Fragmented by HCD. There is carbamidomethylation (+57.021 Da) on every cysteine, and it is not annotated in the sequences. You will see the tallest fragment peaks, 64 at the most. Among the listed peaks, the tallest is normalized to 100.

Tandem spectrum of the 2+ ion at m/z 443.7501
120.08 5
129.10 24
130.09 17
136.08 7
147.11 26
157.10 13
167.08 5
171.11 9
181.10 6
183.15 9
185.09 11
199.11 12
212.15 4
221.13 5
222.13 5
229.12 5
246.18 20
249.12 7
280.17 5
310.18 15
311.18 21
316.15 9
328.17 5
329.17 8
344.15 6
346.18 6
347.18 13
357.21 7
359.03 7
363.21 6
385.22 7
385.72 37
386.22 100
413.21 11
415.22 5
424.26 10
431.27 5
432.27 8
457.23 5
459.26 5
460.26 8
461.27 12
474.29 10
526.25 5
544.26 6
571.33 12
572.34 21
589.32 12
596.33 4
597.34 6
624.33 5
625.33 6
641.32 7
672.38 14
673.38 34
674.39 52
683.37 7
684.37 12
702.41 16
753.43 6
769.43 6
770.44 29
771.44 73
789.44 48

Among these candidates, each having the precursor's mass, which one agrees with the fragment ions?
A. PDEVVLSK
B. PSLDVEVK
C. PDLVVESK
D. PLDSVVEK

Answer: B
Per candidate, the matched b and y ions number 2 for A, 9 for B, 2 for C and 4 for D.

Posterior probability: 99%
What each peak is: {"y1": 147.11, "y2": 246.18, "y4": 474.29, "y5": 589.32, "y6": 702.41, "y7": 789.44, "b2": 185.09, "b4": 413.21, "b6": 641.32, "y1-H2O": 129.10, "y1-NH3": 130.09, "y3-H2O": 357.21, "b2-H2O": 167.08, "b3-H2O": 280.17, "a2": 157.10, "int SLD": 316.15, "int DVE": 344.15, "int SLDV": 415.22, "int LDVE": 457.23}